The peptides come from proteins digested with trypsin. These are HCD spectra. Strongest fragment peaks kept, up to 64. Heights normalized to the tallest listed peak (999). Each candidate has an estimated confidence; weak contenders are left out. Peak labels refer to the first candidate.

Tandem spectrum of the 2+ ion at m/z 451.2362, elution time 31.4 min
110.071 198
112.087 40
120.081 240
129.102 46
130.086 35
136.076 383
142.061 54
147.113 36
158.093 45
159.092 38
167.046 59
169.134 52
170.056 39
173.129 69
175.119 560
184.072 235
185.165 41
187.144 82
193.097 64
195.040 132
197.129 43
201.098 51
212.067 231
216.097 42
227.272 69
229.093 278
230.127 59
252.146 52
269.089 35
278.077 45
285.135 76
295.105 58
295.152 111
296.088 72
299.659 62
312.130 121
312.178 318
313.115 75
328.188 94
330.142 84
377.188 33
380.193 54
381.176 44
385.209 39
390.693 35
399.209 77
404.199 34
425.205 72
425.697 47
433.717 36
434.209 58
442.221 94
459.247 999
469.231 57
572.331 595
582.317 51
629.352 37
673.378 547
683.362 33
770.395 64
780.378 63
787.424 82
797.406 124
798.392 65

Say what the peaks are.
- y3, 459.247
- y4, 572.331
- y1, 175.119
- y5, 673.378
- y2, 312.178
- b2, 229.093
- immonium F, 120.081
- b2-NH3, 212.067
- immonium H, 110.071
- b3-H2O, 312.130
- y2-NH3, 295.152
- y5-H2O++, 328.188
- y3-NH3, 442.221
- b3, 330.142
- y6, 787.424
- internal-FH, 285.135
- b3-NH3, 313.115
- y6-NH3, 770.395
- a2, 201.098
- y1-NH3, 158.093
- internal-NT, 216.097
- immonium R-NH3, 112.087
- y6-H2O++, 385.209

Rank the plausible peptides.
NNTIFHR
Chance of being right: 99%

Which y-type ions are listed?
y1, y2, y3, y4, y5 and y6.

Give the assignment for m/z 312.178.
Ion: y2. m/z: 312.178. Corresponds to the last 2 residues (HR), charge 1+.